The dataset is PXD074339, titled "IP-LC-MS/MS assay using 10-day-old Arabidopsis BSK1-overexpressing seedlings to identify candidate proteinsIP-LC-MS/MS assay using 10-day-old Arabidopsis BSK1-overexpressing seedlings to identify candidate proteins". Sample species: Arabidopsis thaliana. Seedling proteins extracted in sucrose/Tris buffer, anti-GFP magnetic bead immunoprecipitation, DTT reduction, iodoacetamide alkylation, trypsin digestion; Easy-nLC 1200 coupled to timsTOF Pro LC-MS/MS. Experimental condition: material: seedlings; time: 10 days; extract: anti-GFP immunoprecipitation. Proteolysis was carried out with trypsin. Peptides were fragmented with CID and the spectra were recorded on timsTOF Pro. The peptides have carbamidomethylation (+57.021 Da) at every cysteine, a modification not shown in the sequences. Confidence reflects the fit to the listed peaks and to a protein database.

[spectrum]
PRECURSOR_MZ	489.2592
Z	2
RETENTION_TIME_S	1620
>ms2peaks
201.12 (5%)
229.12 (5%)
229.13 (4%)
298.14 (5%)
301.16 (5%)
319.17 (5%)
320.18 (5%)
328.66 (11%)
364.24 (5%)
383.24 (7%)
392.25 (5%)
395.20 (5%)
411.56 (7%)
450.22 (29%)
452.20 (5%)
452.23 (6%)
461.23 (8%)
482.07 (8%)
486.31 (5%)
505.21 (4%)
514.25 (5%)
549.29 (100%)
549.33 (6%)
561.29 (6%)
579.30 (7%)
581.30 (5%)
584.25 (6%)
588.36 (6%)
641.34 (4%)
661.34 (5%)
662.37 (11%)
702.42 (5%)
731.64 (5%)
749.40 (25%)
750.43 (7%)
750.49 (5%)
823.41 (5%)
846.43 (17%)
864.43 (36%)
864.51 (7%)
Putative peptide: LDSIVMGSR (0.99)
Elemental formula: C40H72N12O14S; Theoretical neutral mass: 976.5012 Da; Precursor error: +2.7 ppm; Intensity explained: 60%; Backbone bonds with an ion: 6 of 8; Observed mass: 976.504 Da; Order not shown by the fragments: G7-R9
Matched peaks: y3+ 319.17; y4+ 450.22; y5+ 549.29; y6+ 662.37; y7+ 749.40; y8+ 864.43; b2+ 229.12; y3-H2O+ 301.16; y8-H2O+ 846.43; b3-H2O+ 298.14; b6-H2O+ 641.34; a2+ 201.12